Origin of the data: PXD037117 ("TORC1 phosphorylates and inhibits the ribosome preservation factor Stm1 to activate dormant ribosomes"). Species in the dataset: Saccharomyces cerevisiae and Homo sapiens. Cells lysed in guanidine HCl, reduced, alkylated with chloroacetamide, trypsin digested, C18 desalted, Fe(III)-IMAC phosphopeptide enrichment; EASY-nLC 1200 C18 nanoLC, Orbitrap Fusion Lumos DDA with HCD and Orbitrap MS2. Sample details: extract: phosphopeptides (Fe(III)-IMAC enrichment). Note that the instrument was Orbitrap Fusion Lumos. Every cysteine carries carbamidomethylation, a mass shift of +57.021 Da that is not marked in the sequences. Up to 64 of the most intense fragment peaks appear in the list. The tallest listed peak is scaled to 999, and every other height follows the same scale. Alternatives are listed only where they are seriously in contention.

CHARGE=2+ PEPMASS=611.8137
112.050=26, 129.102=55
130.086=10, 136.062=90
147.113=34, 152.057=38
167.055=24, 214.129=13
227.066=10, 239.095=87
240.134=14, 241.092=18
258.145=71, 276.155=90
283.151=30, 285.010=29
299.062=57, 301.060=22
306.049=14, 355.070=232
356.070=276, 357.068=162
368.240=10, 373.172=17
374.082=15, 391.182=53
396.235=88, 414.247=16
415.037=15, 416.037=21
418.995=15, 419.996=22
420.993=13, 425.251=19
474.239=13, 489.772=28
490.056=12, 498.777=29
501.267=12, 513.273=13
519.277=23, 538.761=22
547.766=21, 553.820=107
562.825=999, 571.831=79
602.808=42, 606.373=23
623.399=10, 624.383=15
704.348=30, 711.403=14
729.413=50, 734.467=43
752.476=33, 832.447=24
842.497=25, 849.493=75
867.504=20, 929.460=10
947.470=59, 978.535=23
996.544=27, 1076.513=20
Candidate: RGS[Phospho]IPLKDEK [very strong, 99%]
Theoretical neutral mass: 1221.6119 Da
Intensity explained: 56%
Neutral mass: 1221.613 Da
Residues whose order the peaks leave open: R1-G2, P5-L6
What each peak is: y_1-H2O = 129.102, y_1-NH3 = 130.086, y_1 = 147.113, b_2 = 214.129, y_2-H2O = 258.145, y_2 = 276.155, b_3-H3PO4 = 283.151, y_3-H2O = 373.172, y_3 = 391.182, b_4-H3PO4 = 396.235, b_8-H3PO4++ = 425.251, b_8++ = 474.239, b_9-H3PO4++ = 489.772, y_4-H2O = 501.267, y_4 = 519.277, b_9++ = 538.761, p-H3PO4++ = 562.825, p-H2O++ = 602.808, b_6-H3PO4 = 606.373, b_6 = 704.348, y_6-H2O = 711.403, y_6 = 729.413, b_7-H3PO4 = 734.467, b_7 = 832.447, y_7 = 842.497, b_8-H3PO4 = 849.493, b_8-H2O = 929.460, b_8 = 947.470, b_9-H3PO4 = 978.535, b_9 = 1076.513